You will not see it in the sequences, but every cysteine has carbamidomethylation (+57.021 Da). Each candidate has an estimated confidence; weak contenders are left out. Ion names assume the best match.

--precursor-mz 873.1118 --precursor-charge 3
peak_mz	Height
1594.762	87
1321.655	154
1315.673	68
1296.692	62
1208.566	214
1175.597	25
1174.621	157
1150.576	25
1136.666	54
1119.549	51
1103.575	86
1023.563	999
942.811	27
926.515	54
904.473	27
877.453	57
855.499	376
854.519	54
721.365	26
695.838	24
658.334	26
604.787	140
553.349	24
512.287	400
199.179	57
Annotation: 553.349: y5, 926.515: y8 +MLE, 1023.563: y9 +P, 512.287: y9 2+, 1136.666: y10 +L, 1296.692: y11 +C, 1150.576: y20 2+, 1208.566: b11, 604.787: b11 2+, 1321.655: b12 +I, 1594.762: b14 +CL
Sequence: LGFAADQRDYAICLPMLEHLGVK, 0.90
Mods: only the fixed ones
Elemental formula: C117H185N31O33S2
Precursor mass error: -2.2 ppm
Share of listed intensity explained: 68%
Bond coverage: 7 of 22
Source protein: GTP cyclohydrolase-2 (ribA, Q88QH1)
Protein's organism: Pseudomonas putida
Measured neutral mass: 2616.314 Da
Stretches of unproven order: L1-F3, A4-A11, M16-E18, H19-K23

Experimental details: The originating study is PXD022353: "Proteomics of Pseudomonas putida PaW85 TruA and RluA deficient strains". Material from Pseudomonas putida KT2440 was analysed. Conditions of this sample: strain: PaW85 (KT2440 isogenic); material: whole cells; genotype: truA deletion; medium: M9 glucose + casamino acids; time: mid-log phase. Proteolysis: trypsin. Data acquired on LTQ Orbitrap XL.